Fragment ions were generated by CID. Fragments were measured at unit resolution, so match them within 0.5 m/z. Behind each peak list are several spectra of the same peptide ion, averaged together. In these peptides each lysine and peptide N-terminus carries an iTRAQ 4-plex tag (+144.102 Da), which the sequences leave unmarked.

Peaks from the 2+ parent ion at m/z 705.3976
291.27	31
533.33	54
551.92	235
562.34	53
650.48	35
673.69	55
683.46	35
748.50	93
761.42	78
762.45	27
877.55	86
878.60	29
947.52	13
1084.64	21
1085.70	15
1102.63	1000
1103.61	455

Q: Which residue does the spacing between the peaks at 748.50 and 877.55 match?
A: The residue mass of glutamate (E) is 129.04, which matches the gap of 129.05.

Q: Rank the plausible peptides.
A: YPGAEVSVATK
Posterior probability: 99%

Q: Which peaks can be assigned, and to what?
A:
291.27 → y1
533.33 → b4
551.92 → y10 2+
562.34 → y4
748.50 → y6
761.42 → b6
762.45 → b6 isotope
877.55 → y7
878.60 → y7 isotope
947.52 → b8
1084.64 → y10-H2O
1102.63 → y10
1103.61 → y10 isotope

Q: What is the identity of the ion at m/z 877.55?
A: The peak at m/z 877.55 comes from y7, that is, the last 7 residues (EVSVATK), charge 1+.